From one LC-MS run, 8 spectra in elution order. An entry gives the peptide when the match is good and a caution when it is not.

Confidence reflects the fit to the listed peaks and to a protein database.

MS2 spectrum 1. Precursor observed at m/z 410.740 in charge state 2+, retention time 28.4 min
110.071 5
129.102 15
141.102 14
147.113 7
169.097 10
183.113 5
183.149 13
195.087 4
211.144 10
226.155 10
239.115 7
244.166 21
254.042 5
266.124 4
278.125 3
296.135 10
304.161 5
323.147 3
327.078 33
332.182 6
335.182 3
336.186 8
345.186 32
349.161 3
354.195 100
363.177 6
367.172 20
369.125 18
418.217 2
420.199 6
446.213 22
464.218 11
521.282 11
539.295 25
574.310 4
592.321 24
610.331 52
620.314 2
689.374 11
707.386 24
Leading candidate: LPAGHTPK, 0.90
Annotation:
mz,ion
147.113,y1
244.166,y2
539.295,y5
610.331,y6
707.386,y7
354.195,y7(2+)
211.144,b2
129.102,y1-H2O
226.155,y2-H2O
521.282,y5-H2O
592.321,y6-H2O
689.374,y7-H2O
345.186,y7-H2O(2+)
183.149,a2
141.102,internal PA-CO
169.097,internal PA
195.087,internal GH
239.115,internal HT
266.124,internal AGH
278.125,internal GHT-H2O
296.135,internal GHT
363.177,internal PAGH
367.172,internal AGHT
110.071,Imm-H

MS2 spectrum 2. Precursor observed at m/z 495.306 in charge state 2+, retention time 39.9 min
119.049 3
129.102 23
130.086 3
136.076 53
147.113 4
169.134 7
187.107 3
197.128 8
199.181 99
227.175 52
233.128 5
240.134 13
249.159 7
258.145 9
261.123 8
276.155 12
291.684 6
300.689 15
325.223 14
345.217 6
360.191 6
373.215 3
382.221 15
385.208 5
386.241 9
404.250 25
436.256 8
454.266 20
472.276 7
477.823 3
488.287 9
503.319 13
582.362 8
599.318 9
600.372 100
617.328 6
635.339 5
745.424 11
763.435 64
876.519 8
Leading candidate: LLYPVKEK, 0.99
Annotation:
mz,ion
147.113,y1
276.155,y2
404.250,y3
503.319,y4
600.372,y5
300.689,y5(2+)
763.435,y6
382.221,y6(2+)
876.519,y7
227.175,b2
129.102,y1-H2O
130.086,y1-NH3
258.145,y2-H2O
386.241,y3-H2O
582.362,y5-H2O
291.684,y5-H2O(2+)
745.424,y6-H2O
373.215,y6-H2O(2+)
199.181,a2
169.134,internal PV-CO
197.128,internal PV
233.128,internal YP-CO
261.123,internal YP
325.223,internal PVK
360.191,internal YPV
454.266,internal PVKE
488.287,internal YPVK
136.076,Imm-Y

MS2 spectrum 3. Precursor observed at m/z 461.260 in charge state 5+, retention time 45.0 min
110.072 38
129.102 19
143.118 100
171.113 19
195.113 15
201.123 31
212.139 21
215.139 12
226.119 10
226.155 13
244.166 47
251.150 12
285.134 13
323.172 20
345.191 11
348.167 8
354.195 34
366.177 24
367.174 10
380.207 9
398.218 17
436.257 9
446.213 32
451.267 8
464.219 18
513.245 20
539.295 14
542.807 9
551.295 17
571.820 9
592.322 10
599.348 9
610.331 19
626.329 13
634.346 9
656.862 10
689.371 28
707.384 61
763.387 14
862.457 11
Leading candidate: GLDIHFIHVKPPQLPAGHTPK, 0.90
Annotation:
mz,ion
244.166,y2
539.295,y5
610.331,y6
707.384,y7
354.195,y7(2+)
571.820,y11(2+)
171.113,b2
129.102,y1-H2O
226.155,y2-H2O
592.322,y6-H2O
689.371,y7-H2O
345.191,y7-H2O(2+)
143.118,a2
195.113,internal PP
226.119,internal PQ
251.150,internal IH
285.134,internal HF
323.172,internal PPQ
366.177,internal DIH
367.174,internal AGHT
398.218,internal IHF
436.257,internal PPQL
451.267,internal KPPQ
513.245,internal DIHF
110.072,Imm-H

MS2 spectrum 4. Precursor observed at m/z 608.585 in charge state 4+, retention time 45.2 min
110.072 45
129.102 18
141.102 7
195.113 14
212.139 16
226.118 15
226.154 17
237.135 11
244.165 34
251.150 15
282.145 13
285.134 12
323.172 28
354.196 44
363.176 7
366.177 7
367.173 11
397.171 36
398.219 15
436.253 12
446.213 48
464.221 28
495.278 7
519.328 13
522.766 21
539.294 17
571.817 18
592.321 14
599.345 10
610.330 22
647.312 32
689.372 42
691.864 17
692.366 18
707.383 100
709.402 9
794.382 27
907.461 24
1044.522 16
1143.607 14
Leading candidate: EGLDIHFIHVKPPQLPAGHTPK, 0.90
Annotation:
mz,ion
244.165,y2
539.294,y5
610.330,y6
707.383,y7
354.196,y7(2+)
571.817,y11(2+)
495.278,b13(3+)
129.102,y1-H2O
226.154,y2-H2O
592.321,y6-H2O
689.372,y7-H2O
282.145,b3-H2O
397.171,b4-H2O
647.312,b6-H2O
794.382,b7-H2O
907.461,b8-H2O
1044.522,b9-H2O
522.766,b9-H2O(2+)
195.113,internal PP
226.118,internal PQ
237.135,internal HV
251.150,internal IH
285.134,internal HF
323.172,internal PPQ
363.176,internal PAGH
366.177,internal DIH
367.173,internal AGHT
398.219,internal IHF
436.253,internal PPQL
110.072,Imm-H

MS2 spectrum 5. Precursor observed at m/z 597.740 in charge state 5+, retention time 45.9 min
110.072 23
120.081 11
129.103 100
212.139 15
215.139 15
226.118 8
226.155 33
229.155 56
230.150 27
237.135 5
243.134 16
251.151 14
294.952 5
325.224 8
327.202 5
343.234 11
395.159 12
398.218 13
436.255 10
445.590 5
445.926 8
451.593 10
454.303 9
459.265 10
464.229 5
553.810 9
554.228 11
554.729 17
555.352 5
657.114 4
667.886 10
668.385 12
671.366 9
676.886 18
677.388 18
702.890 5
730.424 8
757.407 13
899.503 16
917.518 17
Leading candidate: TKIEGLDIHFIHVKPPQ[Deamidated]LPAGHTPKPL, 0.70; or TKIEGLDIHFIHVKPPQLPAGHTPKPL with an M+1 precursor, 0.20
A deamidated peptide is hard to tell from a heavier isotope of the unmodified one.
Annotation (first sequence):
mz,ion
229.155,y2
454.303,y4
555.352,y5
917.518,y9
459.265,y9(2+)
677.388,y13(2+)
230.150,b2
343.234,b3
757.407,b7
702.890,b12(2+)
899.503,y9-H2O
212.139,b2-H2O
325.224,b3-H2O
215.139,internal IE-CO
226.118,internal PAG
226.155,internal KP
237.135,internal HV
243.134,internal IE
251.151,internal IH
327.202,internal TPK
398.218,internal IHF
464.229,internal PAGHT
110.072,Imm-H
120.081,Imm-F

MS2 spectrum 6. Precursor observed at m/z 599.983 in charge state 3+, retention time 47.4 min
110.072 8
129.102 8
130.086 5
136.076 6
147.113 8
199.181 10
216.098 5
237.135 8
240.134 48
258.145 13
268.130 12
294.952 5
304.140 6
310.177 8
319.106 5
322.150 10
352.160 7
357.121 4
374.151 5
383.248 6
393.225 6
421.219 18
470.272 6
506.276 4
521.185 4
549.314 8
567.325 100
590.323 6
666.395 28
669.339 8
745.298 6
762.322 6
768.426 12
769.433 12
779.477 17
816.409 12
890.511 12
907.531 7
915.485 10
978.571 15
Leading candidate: SLIC[Carbamidomethyl]TNMAQLVPSHVK, 0.90
Annotation:
mz,ion
147.113,y1
470.272,y4
567.325,y5
666.395,y6
779.477,y7
907.531,y8
978.571,y9
129.102,y1-H2O
130.086,y1-NH3
549.314,y5-H2O
890.511,y8-NH3
216.098,internal TN
237.135,internal HV
304.140,internal PSH-H2O
322.150,internal PSH
421.219,internal VPSH
110.072,Imm-H

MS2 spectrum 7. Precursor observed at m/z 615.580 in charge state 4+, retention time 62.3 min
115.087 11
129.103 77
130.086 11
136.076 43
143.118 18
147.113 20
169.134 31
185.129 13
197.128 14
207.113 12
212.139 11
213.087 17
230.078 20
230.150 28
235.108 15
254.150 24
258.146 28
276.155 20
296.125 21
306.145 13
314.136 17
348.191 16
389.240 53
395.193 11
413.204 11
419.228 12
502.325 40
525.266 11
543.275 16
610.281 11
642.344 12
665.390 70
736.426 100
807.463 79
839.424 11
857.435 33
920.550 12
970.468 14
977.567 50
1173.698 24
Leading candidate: TKPDTVGSALNDSPVGLAAYILEK, 0.99
Annotation:
mz,ion
147.113,y1
276.155,y2
389.240,y3
502.325,y4
665.390,y5
736.426,y6
807.463,y7
920.550,y8
977.567,y9
1173.698,y11
230.150,b2
543.275,b5
642.344,b6
857.435,b9
129.103,y1-H2O
130.086,y1-NH3
258.146,y2-H2O
212.139,b2-H2O
525.266,b5-H2O
839.424,b9-H2O
169.134,internal PV-CO
185.129,internal AL
197.128,internal PV
207.113,internal AY-CO
213.087,internal PD
230.078,internal ND
235.108,internal AY
254.150,internal PVG
296.125,internal PDT-H2O
306.145,internal AAY
314.136,internal PDT
348.191,internal AYI
413.204,internal PDTV
419.228,internal LAAY
136.076,Imm-Y

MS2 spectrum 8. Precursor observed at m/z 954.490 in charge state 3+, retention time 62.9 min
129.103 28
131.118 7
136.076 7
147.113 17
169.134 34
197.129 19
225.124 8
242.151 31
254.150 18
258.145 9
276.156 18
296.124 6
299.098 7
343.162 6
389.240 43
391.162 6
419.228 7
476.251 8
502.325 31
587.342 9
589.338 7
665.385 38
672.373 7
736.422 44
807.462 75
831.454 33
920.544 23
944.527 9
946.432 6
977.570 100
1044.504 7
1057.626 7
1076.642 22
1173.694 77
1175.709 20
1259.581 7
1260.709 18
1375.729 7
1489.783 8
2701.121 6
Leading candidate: IQ[Deamidated]C[Carbamidomethyl]TKPDTVGSALNDSPVGLAAYILEK, 0.80; or IQC[Carbamidomethyl]TKPDTVGSALN[Deamidated]DSPVGLAAYILEK, 0.10; or IQC[Carbamidomethyl]TKPDTVGSALNDSPVGLAAYILEK with an M+1 precursor, 0.05
Annotation (first sequence):
mz,ion
147.113,y1
276.156,y2
389.240,y3
502.325,y4
665.385,y5
736.422,y6
807.462,y7
920.544,y8
977.570,y9
1076.642,y10
1173.694,y11
587.342,y11(2+)
1260.709,y12
1375.729,y13
1489.783,y14
1044.504,b9
1259.581,b12
129.103,y1-H2O
258.145,y2-H2O
225.124,b2-H2O
169.134,internal PV-CO
197.129,internal PV
242.151,internal GLA
254.150,internal PVG
343.162,internal LND
419.228,internal LAAY
136.076,Imm-Y

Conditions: Species of origin: Homo sapiens. Fragmentation mode: HCD.